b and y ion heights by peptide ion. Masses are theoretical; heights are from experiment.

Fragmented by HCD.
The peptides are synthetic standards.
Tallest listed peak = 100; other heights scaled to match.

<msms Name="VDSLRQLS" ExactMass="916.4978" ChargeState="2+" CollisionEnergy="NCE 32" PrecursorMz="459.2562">
<Mz>703.41 818.44 215.10 699.38 503.29 616.38 571.32 106.05 302.13 812.46 219.13 350.19</Mz>
<int>100 100 33 22 18 14 10 8 7 3 2 2</int>
<assignment>"y6" "y7" "b2" "b6" "y4" "y5" "b5" "y1" "b3" "b7" "y2" "b6²⁺"</assignment>
</msms>

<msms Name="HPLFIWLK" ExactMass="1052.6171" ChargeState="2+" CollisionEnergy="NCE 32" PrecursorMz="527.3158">
<Mz>916.57 235.12 147.11 458.79 706.43 819.51 608.36 446.28 794.43 260.20 559.36 907.52 495.27 348.20 397.72</Mz>
<int>100 65 57 52 45 39 38 37 34 30 14 14 11 4 4</int>
<assignment>"y7" "b2" "y1" "y7²⁺" "y5" "y6" "b5" "y3" "b6" "y2" "y4" "b7" "b4" "b3" "b6²⁺"</assignment>
</msms>

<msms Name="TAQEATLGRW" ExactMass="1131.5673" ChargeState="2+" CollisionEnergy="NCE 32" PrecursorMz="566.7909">
<Mz>832.43 703.39 632.35 960.49 418.22 531.30 173.09 301.15 430.19 205.10 928.48 361.20</Mz>
<int>100 96 77 51 45 39 38 18 12 9 6 5</int>
<assignment>"y7" "y6" "y5" "y8" "y3" "y4" "b2" "b3" "b4" "y1" "b9" "y2"</assignment>
</msms>

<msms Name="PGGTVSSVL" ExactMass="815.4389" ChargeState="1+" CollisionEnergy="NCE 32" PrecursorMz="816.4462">
<Mz>313.15 412.22 212.10 499.25 586.28 685.35 155.08 231.17</Mz>
<int>100 50 41 35 28 19 12 6</int>
<assignment>"b4" "b5" "b3" "b6" "b7" "b8" "b2" "y2"</assignment>
</msms>

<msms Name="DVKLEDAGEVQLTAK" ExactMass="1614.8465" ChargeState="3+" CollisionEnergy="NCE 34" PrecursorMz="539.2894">
<Mz>147.11 560.34 659.41 319.20 432.28 700.35 218.15 845.47 215.10 585.32 330.21 957.45 456.28 788.45 828.41 343.20 771.39 350.68 386.20 479.23 649.34 280.67 735.38 916.51 293.17 423.24</Mz>
<int>100 86 82 69 62 54 42 29 25 24 18 18 16 16 16 14 11 10 5 4 4 3 3 3 2 2</int>
<assignment>"y1" "y5" "y6" "y3" "y4" "b6" "y2" "y8" "b2" "b5" "y6²⁺" "b9" "b4" "y7" "b8" "b3" "b7" "b6²⁺" "b7²⁺" "b9²⁺" "b12²⁺" "y5²⁺" "b14²⁺" "y9" "b5²⁺" "y8²⁺"</assignment>
</msms>

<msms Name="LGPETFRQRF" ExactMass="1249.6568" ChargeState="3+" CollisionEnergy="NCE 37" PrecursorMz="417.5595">
<Mz>569.29 492.26 540.78 427.74 166.09 450.25 171.11 322.19 303.68 377.21 465.25 606.35 854.46 983.51</Mz>
<int>100 51 40 31 16 15 13 6 4 4 2 2 2 1</int>
<assignment>"y9²⁺" "y7²⁺" "y8²⁺" "y6²⁺" "y1" "y3" "b2" "y2" "y4²⁺" "y5²⁺" "b8²⁺" "y4" "y6" "y7"</assignment>
</msms>

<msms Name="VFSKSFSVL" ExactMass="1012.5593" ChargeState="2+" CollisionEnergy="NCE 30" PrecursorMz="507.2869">
<Mz>132.10 767.43 783.40 247.14 914.50 882.47 231.17 549.30 334.18 680.40 462.27 696.37 392.21 318.20 384.22 465.27 552.30</Mz>
<int>100 96 64 38 29 25 18 14 7 7 4 4 3 2 2 2 2</int>
<assignment>"y1" "y7" "b7" "b2" "y8" "b8" "y2" "b5" "b3" "y6" "b4" "b6" "b7²⁺" "y3" "y7²⁺" "y4" "y5"</assignment>
</msms>

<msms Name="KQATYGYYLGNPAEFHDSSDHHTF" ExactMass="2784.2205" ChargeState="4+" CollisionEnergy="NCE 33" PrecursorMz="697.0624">
<Mz>812.39 110.07 763.82 975.46 649.33 404.19 849.35 541.25 166.09 267.13 509.55 905.89 1082.43 830.34 945.37 715.29 592.31 615.25 820.84 1229.50 679.77 429.25 541.72 257.16 328.20 406.70 614.29 488.23 743.31 1145.56 1358.54 325.17 544.77 656.28 978.45 1088.54</Mz>
<int>100 93 68 56 51 36 36 25 19 16 13 13 13 12 10 9 8 8 8 8 7 6 6 5 5 4 4 3 3 3 3 2 2 2 2 2</int>
<assignment>"b7" "imm. H" "y13²⁺" "b8" "b6" "y3" "y15²⁺" "y4" "y1" "y2" "y13³⁺" "y16²⁺" "y9" "y7" "y8" "y12²⁺" "b5" "y10²⁺" "y14²⁺" "y10" "y11²⁺" "b4" "y9²⁺" "b2" "b3" "b7²⁺" "b16³⁺" "b8²⁺" "y6" "b10" "y11" "b6²⁺" "b9²⁺" "y5" "b17²⁺" "b9"</assignment>
</msms>

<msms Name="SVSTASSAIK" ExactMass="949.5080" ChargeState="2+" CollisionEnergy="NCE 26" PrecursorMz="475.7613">
<Mz>764.41 187.11 576.34 677.38 505.30 274.14 147.11 382.71 418.27</Mz>
<int>100 31 12 11 5 4 2 2 1</int>
<assignment>"y8" "b2" "y6" "y7" "y5" "b3" "y1" "y8²⁺" "y4"</assignment>
</msms>

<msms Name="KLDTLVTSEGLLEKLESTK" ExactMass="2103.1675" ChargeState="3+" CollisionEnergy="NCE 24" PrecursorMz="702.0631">
<Mz>988.54 932.00 874.49 834.46 767.42 559.33 717.89 1044.56 705.41 947.54 335.19 670.41 823.96 1157.64 147.11 357.21 577.32 885.50 242.19 474.27 464.24 771.46 1117.65 571.34 987.54 248.16 522.78 579.32 979.54 635.87 667.36 820.98 353.21 530.82 1399.77 1270.73 1333.72 417.73 458.26 623.85 700.39 858.49 929.01 1246.69 1434.77 386.23 1060.62</Mz>
<int>100 82 35 30 29 28 23 17 16 16 15 15 14 14 13 13 13 13 10 10 9 9 9 8 8 7 7 7 7 6 6 6 5 5 5 4 4 3 3 3 3 3 3 3 3 2 2</int>
<assignment>"y18²⁺" "y17²⁺" "y16²⁺" "y7" "y14²⁺" "y10²⁺" "y13²⁺" "b10" "y6" "y8" "y3" "b6" "y15²⁺" "b11" "y1" "b3" "y5" "b16²⁺" "b2" "y8²⁺" "y4" "b7" "y10" "b5" "b9" "y2" "b10²⁺" "b11²⁺" "b18²⁺" "b12²⁺" "y12²⁺" "b15²⁺" "y6²⁺" "y9²⁺" "b13" "b12" "y12" "y7²⁺" "b4" "y11²⁺" "b13²⁺" "b8" "b17²⁺" "y11" "y13" "b7²⁺" "y9"</assignment>
</msms>

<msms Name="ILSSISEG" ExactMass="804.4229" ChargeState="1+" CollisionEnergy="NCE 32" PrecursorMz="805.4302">
<Mz>227.18 401.24 292.11 314.21 205.08 405.20 579.26 514.32 601.36</Mz>
<int>100 56 41 34 10 9 7 6 6</int>
<assignment>"b2" "b4" "y3" "b3" "y2" "y4" "y6" "b5" "b6"</assignment>
</msms>